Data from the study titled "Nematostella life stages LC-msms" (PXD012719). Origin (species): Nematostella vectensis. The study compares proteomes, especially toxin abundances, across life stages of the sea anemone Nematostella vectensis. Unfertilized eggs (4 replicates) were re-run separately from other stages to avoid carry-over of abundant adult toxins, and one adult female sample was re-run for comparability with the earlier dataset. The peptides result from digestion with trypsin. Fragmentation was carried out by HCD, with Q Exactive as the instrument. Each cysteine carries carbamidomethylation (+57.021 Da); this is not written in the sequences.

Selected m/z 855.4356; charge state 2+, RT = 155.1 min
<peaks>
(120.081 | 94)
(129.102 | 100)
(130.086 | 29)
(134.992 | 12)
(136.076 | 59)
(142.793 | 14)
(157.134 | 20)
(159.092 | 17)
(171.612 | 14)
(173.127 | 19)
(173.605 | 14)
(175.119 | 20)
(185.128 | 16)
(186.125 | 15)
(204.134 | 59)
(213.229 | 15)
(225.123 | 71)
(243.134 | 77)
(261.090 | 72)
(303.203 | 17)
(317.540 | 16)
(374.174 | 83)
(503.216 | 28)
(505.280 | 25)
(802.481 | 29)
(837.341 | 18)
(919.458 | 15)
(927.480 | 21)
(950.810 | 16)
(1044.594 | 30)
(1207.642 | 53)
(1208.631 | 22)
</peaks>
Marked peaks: 204.13: y2 | 303.20: y3 | 505.28: y5 | 802.48: y8 | 1044.59: y11 | 1207.64: y12 | 243.13: b2 | 374.17: b3 | 503.22: b4 | 837.34: b7 | 129.10: y1-H2O | 130.09: y1-NH3 | 186.13: y2-H2O | 225.12: b2-H2O | 157.13: AI-CO internal | 185.13: AI internal | 261.09: ME internal | 136.08: immonium Y
Likeliest peptide: (+42.01)-SIMEYNGAAIIAMVGK
Assignment confidence: high
Also possible: none in contention
Modified residues: acetylation on the N-terminus | Monoisotopic mass: 1708.8528 Da | Organism: Nematostella vectensis | Order not shown by the fragments: S1-I2, N6-G7, A9-I11, A12-M13, G15-K16